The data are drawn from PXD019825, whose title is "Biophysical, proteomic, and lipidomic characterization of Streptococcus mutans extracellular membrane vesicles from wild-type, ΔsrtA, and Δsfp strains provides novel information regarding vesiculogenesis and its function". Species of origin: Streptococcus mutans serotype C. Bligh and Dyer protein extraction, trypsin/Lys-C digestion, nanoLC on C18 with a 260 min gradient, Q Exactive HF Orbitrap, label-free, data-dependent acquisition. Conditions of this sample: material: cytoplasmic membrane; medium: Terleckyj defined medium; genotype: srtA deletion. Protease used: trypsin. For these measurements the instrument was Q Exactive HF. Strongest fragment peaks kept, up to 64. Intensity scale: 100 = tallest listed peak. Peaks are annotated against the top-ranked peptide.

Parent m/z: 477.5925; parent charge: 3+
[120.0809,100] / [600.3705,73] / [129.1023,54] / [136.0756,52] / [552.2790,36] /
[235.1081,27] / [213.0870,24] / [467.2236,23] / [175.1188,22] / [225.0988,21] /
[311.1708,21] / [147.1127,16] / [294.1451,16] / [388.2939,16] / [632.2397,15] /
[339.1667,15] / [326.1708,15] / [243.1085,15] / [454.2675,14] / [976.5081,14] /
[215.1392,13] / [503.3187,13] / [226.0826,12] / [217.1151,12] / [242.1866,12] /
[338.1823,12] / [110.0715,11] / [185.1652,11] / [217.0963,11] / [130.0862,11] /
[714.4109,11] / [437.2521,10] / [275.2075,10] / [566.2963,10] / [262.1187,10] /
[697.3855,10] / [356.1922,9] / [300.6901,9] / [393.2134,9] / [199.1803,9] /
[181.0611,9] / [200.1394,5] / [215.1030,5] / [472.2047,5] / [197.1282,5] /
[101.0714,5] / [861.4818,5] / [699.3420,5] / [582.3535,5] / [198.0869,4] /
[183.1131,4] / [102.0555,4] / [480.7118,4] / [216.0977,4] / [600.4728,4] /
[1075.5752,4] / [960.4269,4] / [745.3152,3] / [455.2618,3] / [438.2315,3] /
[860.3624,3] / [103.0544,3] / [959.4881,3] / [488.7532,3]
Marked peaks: y1 +K (147.1127), y2 +K (275.2075), y3 +L (388.2939), y4 +D (503.3187), y5 +P (600.3705), y5 2+ (300.6901), y6 +N (714.4109), y7 +F (861.4818), y8 +D (976.5081), y8 2+ (488.7532), y9 +V (1075.5752), b2 +QN (243.1085), b3 +I (356.1922), b4 +V (455.2618), y1-H2O (129.1023), y1-NH3 (130.0862), y6-NH3 (697.3855), y8-NH3 (959.4881), b2-H2O (225.0988), b2-NH3 (226.0826), b3-H2O (338.1823), b3-NH3 (339.1667), b4-H2O (437.2521), b4-NH3 (438.2315), b5-H2O (552.2790), b6-H2O (699.3420), a1 (101.0714), internal PD (213.0870), internal VD (215.1030), internal LK (242.1866), internal FN (262.1187), internal PDL (326.1708), internal PDLK (454.2675), imm F (120.0809)
Best candidate: QNIVDFNPDLKK
Confidence in the match: 0.99
Other candidates: n/a
Bond coverage: 10 of 11
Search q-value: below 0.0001
Protein: Dynamin N-terminal domain-containing protein (SMU_682, Q8DV34)
Position in protein: 802-813
Neutral mass: 1429.756 Da